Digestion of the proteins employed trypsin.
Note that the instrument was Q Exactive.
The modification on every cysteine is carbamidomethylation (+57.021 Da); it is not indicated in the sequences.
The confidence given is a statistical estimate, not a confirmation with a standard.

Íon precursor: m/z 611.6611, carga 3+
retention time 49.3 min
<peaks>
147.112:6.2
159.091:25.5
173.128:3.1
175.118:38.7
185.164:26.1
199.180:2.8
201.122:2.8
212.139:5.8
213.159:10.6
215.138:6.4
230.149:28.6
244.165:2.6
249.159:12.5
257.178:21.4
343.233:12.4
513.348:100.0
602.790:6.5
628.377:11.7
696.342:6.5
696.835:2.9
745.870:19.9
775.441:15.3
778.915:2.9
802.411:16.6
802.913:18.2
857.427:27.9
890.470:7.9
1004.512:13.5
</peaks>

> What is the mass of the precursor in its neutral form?
With 1.00728 as the proton mass, (m/z − 1.00728) × 3 = 1831.961 Da.

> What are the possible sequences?
* TKIVNSWNDFDPLKR (prob. 0.99)

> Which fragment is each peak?
Imm-W: 159.091
y1: 175.118
internal IV-CO: 185.164
b2-H2O: 212.139
internal IV: 213.159
b2: 230.149
y4^2+: 257.178
b3: 343.233
y4: 513.348
y5: 628.377
y11^2+: 696.342
y12^2+: 745.870
y6: 775.441
y13^2+: 802.411
y13^2+ 13C: 802.913
y7: 890.470
y8: 1004.512

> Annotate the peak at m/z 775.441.
m/z 775.441 is identified as y6, representing the last 6 residues (FDPLKR), charge 1+.